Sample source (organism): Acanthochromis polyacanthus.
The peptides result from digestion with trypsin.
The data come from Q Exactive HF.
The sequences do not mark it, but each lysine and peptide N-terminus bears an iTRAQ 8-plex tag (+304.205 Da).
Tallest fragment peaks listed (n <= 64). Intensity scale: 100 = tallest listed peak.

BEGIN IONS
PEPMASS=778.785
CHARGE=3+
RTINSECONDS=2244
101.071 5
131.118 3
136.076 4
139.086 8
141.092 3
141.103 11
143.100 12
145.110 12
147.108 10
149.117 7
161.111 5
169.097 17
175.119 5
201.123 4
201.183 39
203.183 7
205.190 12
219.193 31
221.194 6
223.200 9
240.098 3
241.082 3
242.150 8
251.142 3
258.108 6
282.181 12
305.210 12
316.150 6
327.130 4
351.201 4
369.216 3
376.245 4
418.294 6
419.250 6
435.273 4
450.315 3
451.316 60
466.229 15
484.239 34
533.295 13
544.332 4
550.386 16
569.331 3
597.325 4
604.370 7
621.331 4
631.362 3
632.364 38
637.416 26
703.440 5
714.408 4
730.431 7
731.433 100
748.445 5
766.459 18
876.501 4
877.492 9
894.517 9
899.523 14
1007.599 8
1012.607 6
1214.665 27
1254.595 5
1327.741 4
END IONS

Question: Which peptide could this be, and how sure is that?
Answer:
* NNVVPALSDILQESVK (confident, 99%)

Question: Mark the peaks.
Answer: 731.433 = b(4) | 451.316 = y(1) | 632.364 = b(3) | 484.239 = PALSD internal | 1214.665 = b(9) | 637.416 = y(3) | 766.459 = y(4) | 169.097 = PA internal | 550.386 = y(2) | 899.523 = b(6) | 533.295 = b(2) | 282.181 = PAL internal | 305.210 = tag ion | 141.103 = PA-CO internal | 894.517 = y(5) | 877.492 = y(5)-NH3 | 242.150 = LQ internal | 1007.599 = y(6) | 604.370 = a(3) | 419.250 = b(1) | 1012.607 = b(7) | 316.150 = LSD internal | 258.108 = QE internal | 748.445 = y(4)-H2O | 101.071 = imm Q | 703.440 = a(4) | 876.501 = y(5)-H2O | 1327.741 = b(10) | 714.408 = b(4)-NH3 | 201.123 = LS internal | 597.325 = PALSDI internal | 240.098 = QE-H2O internal

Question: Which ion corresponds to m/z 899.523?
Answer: The peak at m/z 899.523 is assigned to b(6), which represents the first 6 residues (NNVVPA), charge 1+.

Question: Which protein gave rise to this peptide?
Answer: V-type proton ATPase subunit H (A0A3Q1FTU1), residues 259 to 274 (shared; other genes: 1).